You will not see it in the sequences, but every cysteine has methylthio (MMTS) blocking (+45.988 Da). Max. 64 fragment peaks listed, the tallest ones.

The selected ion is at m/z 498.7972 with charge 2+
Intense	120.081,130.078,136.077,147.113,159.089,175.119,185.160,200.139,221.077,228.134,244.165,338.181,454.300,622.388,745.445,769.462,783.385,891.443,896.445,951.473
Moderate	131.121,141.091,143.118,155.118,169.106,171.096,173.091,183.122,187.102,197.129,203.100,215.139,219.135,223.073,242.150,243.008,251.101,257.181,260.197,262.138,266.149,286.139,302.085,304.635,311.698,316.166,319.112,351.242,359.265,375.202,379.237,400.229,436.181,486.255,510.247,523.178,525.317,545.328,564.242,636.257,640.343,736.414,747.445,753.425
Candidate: NLFPAPLPK [confident, 99%]
Chemical formula: C49H77N11O11; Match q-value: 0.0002; From protein: NAD(P) transhydrogenase, mitochondrial (NNT, A0AAD8CED4); Neutral mass: 995.580 Da; Residues whose order the peaks leave open: N1-L2, P4-A5
Annotation: 120.081: imm. F; 200.139: a2+; 622.388: y6+; 244.165: y2+; 769.462: y7+; 454.300: y4+; 147.113: y1+; 228.134: b2+; 375.202: b3+; 316.166: int FPA; 753.425: b7+; 311.698: y6++; 266.149: int PAP; 640.343: b6+

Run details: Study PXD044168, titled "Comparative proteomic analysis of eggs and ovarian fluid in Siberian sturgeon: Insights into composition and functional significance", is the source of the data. The sample is from Acipenser baerii. Comparative proteomic study of eggs and ovarian fluid collected from the same five hormonally stimulated Siberian sturgeon females in the spawning season. The aim was to characterise the protein composition of both materials and identify differentially abundant proteins and their functions. Digest: trypsin. The spectra were recorded on Orbitrap Exploris 480.